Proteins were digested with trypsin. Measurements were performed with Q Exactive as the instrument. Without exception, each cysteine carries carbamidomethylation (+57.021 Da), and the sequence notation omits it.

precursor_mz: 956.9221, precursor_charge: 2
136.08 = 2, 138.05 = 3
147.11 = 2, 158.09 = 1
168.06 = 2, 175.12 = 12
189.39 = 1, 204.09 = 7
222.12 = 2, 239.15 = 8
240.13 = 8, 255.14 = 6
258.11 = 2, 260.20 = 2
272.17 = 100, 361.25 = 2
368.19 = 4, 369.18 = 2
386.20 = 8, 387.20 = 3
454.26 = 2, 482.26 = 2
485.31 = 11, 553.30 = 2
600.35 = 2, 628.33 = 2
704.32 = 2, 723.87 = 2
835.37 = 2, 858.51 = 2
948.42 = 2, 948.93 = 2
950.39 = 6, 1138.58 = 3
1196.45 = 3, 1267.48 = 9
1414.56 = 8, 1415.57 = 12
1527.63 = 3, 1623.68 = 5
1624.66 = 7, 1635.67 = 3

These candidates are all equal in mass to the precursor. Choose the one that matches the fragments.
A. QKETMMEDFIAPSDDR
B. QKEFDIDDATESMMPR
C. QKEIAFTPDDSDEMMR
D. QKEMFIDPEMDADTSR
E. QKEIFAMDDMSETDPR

E fits best. Matched b and y ions: 4 for A, 4 for B, 5 for C, 3 for D and 11 for E.

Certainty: 0.99
Fragment assignments: y1 175.12, y2 272.17, y3 387.20, y6 704.32, y7 835.37, y8 950.39, y10 1196.45, y11 1267.48, y12 1414.56, y13 1527.63, b3 386.20, y1-NH3 158.09, y2-NH3 255.14, b2-H2O 239.15, b2-NH3 240.13, b3-H2O 368.19, b3-NH3 369.18, b4-NH3 482.26, b5-H2O 628.33, b14-H2O 1623.68, b14-NH3 1624.66, parent-NH3++ 948.42, y12 13C 1415.57